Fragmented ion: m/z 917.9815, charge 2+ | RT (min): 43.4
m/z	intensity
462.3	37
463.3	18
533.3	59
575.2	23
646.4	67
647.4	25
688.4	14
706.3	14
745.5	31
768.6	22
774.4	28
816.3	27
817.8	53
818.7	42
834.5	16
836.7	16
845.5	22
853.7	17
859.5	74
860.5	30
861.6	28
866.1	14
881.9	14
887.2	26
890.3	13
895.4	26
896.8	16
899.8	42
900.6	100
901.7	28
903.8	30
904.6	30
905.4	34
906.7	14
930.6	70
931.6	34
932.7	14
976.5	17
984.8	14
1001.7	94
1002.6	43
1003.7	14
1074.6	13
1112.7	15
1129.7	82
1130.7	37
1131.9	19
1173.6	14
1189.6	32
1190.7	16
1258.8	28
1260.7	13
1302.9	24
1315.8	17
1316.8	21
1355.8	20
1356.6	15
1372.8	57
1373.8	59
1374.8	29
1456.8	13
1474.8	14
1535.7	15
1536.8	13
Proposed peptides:
1) ISVM(+31.99)GGEQAANVLATITK	90%
Modified residues: dioxidation on M4; Elemental formula: C77H135N21O28S; Theoretical neutral mass: 1833.9506 Da; Intensity explained: 61%; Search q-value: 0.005; Source protein: Methylcrotonoyl-CoA carboxylase beta chain, mitochondrial (MCCC2, Q9HCC0); Organism: Homo sapiens; Precursor neutral mass: 1833.948 Da
Fragment annotation:
462.3	37	y4
463.3	18	b4
533.3	59	y5
575.2	23	?
646.4	67	y6
647.4	25	y6 13C
688.4	14	b7-H2O
706.3	14	b7
745.5	31	y7
768.6	22	y15 2+
774.4	28	?
816.3	27	b8-H2O
817.8	53	?
818.7	42	?
834.5	16	b8
836.7	16	?
845.5	22	?
853.7	17	?
859.5	74	y8
860.5	30	y8 13C
861.6	28	?
866.1	14	?
881.9	14	?
887.2	26	?
890.3	13	?
895.4	26	?
896.8	16	?
899.8	42	?
900.6	100	?
901.7	28	?
903.8	30	?
904.6	30	?
905.4	34	b9
906.7	14	?
930.6	70	y9
931.6	34	y9 13C
932.7	14	?
976.5	17	b10
984.8	14	?
1001.7	94	y10
1002.6	43	y10 13C
1003.7	14	?
1074.6	13	?
1112.7	15	y11-NH3
1129.7	82	y11
1130.7	37	y11 13C
1131.9	19	?
1173.6	14	?
1189.6	32	b12
1190.7	16	b12 13C
1258.8	28	y12
1260.7	13	?
1302.9	24	?
1315.8	17	y13
1316.8	21	?
1355.8	20	y14-NH3 or b14-H2O
1356.6	15	?
1372.8	57	y14
1373.8	59	b14
1374.8	29	b14 13C
1456.8	13	b15-H2O
1474.8	14	b15
1535.7	15	y15
1536.8	13	y15 13C

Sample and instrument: The sample material stems from Homo sapiens. CARPID: dCasRx-guided biotin ligase labelling of lncRNA-proximal proteins in HEK293T cells, streptavidin enrichment of biotinylated proteins, digestion and quantitative LC-MS/MS. Sample details: strain: HEK293T; material: cells; treatment: bait: MALAT1-targeting guide RNA; method: CARPID proximity labelling, LC-MS/MS. Proteins were proteolysed with trypsin. Fragment m/z values are accurate only to about 0.5.